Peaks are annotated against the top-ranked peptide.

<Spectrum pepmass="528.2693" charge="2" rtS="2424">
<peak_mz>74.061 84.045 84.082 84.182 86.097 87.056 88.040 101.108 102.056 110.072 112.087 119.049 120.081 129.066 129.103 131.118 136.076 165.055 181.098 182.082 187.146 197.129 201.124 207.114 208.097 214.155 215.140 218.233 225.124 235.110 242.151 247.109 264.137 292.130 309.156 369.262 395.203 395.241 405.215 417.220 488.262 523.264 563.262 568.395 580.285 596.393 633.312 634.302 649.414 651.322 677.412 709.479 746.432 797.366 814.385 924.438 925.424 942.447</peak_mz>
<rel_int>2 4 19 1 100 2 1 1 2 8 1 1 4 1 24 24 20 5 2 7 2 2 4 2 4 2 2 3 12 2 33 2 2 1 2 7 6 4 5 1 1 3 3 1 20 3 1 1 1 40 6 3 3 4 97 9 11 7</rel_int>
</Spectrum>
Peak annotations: {"y1 +Y": 182.082, "y3 +GR": 395.203, "y4 +Q": 523.264, "y5 +G": 580.285, "y6 +A": 651.322, "y7 +Y": 814.385, "y8 +Q": 942.447, "b2 +IQ": 242.151, "b3 +Y": 405.215, "y5-NH3": 563.262, "y6-NH3": 634.302, "y7-NH3": 797.366, "y8-NH3": 925.424, "b2-NH3": 225.124, "a2": 214.155, "int. AG": 129.066, "int. YA-CO": 207.114, "int. YA": 235.110, "int. QY-CO": 264.137, "int. QY": 292.130, "imm(Q-NH3)": 84.045, "imm(L/I)": 86.097, "imm(R-NH3)": 112.087, "imm(Y)": 136.076}
Proposed sequence: IQYAGQGRY
Chance of being right: 99%
Formula: C47H70N14O14
Matched intensity: 71%
Bond coverage: 7 of 8
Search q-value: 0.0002
Organism: Homo sapiens

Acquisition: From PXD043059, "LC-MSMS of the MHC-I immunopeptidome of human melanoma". organism=Homo sapiens. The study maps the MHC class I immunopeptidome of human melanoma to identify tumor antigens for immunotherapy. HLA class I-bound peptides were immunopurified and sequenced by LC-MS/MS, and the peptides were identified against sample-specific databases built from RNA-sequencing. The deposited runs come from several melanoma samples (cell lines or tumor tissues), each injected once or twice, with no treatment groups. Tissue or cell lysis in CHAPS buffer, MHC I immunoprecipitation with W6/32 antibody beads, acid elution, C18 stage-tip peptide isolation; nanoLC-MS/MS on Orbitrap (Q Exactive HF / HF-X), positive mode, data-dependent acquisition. The sample: extract: MHC class I immunoprecipitated peptides. Take into account that no protease digestion was applied to these peptides.